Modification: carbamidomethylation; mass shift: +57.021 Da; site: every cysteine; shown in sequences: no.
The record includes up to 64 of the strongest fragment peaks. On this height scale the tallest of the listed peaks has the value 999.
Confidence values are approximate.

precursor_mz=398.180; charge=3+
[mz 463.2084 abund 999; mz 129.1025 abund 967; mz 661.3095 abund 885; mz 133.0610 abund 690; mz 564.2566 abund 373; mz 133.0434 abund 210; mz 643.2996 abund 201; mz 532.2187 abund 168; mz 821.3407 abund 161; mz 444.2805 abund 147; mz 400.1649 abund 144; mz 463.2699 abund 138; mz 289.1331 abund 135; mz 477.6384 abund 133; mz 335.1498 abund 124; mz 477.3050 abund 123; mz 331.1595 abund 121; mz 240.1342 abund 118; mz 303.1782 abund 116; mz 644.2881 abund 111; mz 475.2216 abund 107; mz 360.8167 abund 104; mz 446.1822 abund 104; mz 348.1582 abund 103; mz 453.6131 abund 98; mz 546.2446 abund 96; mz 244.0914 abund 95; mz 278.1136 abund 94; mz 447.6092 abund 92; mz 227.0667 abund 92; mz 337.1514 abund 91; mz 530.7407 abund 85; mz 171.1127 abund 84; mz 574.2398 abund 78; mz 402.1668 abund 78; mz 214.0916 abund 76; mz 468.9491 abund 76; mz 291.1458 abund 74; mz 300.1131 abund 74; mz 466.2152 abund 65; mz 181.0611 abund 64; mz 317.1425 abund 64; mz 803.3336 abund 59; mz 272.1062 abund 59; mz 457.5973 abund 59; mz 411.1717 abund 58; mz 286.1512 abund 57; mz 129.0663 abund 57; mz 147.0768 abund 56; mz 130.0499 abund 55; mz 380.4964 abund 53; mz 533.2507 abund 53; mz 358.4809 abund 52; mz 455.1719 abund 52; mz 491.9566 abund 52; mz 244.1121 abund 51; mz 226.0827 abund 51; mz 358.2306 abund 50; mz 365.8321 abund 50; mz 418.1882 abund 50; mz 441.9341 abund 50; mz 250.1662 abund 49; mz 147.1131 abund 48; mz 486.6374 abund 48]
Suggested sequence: DQKCPTCRQ (secure, 99%)
Matched intensity: 51%; Neutral mass: 1191.518 Da; Stretches of unproven order: D1-Q2
Ions assigned: 463.21 = y3, 661.31 = y5, 564.26 = y4, 133.04 = imm. C(cam), 643.30 = y5-H2O, 532.22 = b4, 821.34 = y6, 289.13 = internal-KC, 331.16 = y5 2+, 303.18 = y2, 644.29 = y5-NH3, 475.22 = y7 2+, 446.18 = y3-NH3, 546.24 = y4-H2O, 244.09 = b2, 227.07 = b2-NH3, 530.74 = y8-NH3 2+, 402.17 = y6-H2O 2+, 466.22 = y7-H2O 2+, 803.33 = y6-H2O, 411.17 = y6 2+, 286.15 = y2-NH3, 129.07 = y1-H2O, 147.08 = y1, 130.05 = y1-NH3, 226.08 = b2-H2O, 418.19 = internal-TCR

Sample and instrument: Digestion protease: Asp-N. Precursors were fragmented using HCD; instrument: Orbitrap Exploris 480.